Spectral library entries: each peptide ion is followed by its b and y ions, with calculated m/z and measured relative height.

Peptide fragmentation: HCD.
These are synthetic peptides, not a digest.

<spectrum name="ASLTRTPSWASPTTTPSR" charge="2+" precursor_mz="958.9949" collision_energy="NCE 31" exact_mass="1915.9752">
<peak_mz>175.119 272.160 359.204 373.208 460.251 529.309 630.357 759.400 846.432 917.469 1071.558 1103.548 1158.590 1287.633 1388.680</peak_mz>
<rel>87 16 50 17 29 67 36 46 36 34 23 24 30 100 27</rel>
<annotation>"y1" "b3" "y3" "b4" "y4" "b5" "b6" "y7" "y8" "y9" "b10" "y10" "b11" "y12" "y13"</annotation>
</spectrum>

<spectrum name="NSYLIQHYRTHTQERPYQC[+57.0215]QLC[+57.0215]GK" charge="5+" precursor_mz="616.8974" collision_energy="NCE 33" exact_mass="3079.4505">
<peak_mz>147.113 202.082 204.134 364.165 365.146 477.249 510.251 591.289 605.308 655.311 687.995 719.832 742.349 765.338 783.861 788.036 826.057 830.722 834.385 868.417 868.744 906.111 906.438</peak_mz>
<rel>20 29 42 45 11 29 4 19 14 7 6 12 72 15 7 83 12 97 28 64 100 29 46</rel>
<annotation>"y1" "b2" "y2" "y3" "b3" "y4" "b8++" "b14+++" "y5" "y10++" "y16+++" "y11++" "y17+++" "y6" "y12++" "y18+++" "b19+++" "y19+++" "y13++" "y20+++" "b20+++" "y21+++" "b21+++"</annotation>
</spectrum>

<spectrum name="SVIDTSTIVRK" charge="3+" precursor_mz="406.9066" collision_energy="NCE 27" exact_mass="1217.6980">
<peak_mz>147.113 187.108 303.214 352.227 402.282 402.751 460.264 515.366 516.806 616.414 703.446 804.494 919.521</peak_mz>
<rel>14 28 6 5 11 30 38 17 100 22 28 33 32</rel>
<annotation>"y1" "b2" "y2" "y6++" "y3" "y7++" "y8++" "y4" "y9++" "y5" "y6" "y7" "y8"</annotation>
</spectrum>